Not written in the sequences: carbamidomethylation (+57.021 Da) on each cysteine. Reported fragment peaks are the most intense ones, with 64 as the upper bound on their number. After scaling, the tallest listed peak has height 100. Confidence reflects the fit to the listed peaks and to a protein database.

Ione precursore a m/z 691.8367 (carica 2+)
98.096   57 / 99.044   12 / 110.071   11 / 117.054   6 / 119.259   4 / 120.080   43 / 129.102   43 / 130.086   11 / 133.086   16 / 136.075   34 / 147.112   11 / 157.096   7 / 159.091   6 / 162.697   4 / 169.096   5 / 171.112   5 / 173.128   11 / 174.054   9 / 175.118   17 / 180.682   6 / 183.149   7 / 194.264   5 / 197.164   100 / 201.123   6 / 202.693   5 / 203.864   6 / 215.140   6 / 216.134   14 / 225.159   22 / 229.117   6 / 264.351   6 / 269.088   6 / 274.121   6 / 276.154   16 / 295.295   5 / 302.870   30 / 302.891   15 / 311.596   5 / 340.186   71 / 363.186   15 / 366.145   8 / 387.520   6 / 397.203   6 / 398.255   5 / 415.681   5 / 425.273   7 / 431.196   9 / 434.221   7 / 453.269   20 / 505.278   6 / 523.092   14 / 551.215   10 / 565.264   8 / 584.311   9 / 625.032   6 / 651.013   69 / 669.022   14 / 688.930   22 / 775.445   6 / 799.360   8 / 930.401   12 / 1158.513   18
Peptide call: [+26.0157]-VVDLMAYMASKE (prob. 0.85)
Mods: an acetaldehyde adduct on the N-terminus
Monoisotopic mass: 1381.6622 Da
Cleavages seen: 8 of 11
Neutral mass: 1381.659 Da
Matched peaks: [(276.154, "y2"), (363.186, "y3"), (434.221, "y4"), (565.264, "y5"), (799.360, "y7"), (930.401, "y8"), (1158.513, "y10"), (225.159, "b2"), (340.186, "b3"), (453.269, "b4"), (584.311, "b5"), (98.096, "a1"), (197.164, "a2"), (425.273, "a4"), (201.123, "int. DL-CO"), (216.134, "int. SK"), (229.117, "int. DL"), (366.145, "int. MAY"), (431.196, "int. DLMA"), (136.075, "imm. Y")]

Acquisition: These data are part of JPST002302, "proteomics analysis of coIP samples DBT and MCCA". The biological material was derived from Mus musculus. Sample conditions: treatment: anti-DBT antibody pull-down. Proteolysis: trypsin. The instrument was Q Exactive, and the fragmentation method was HCD.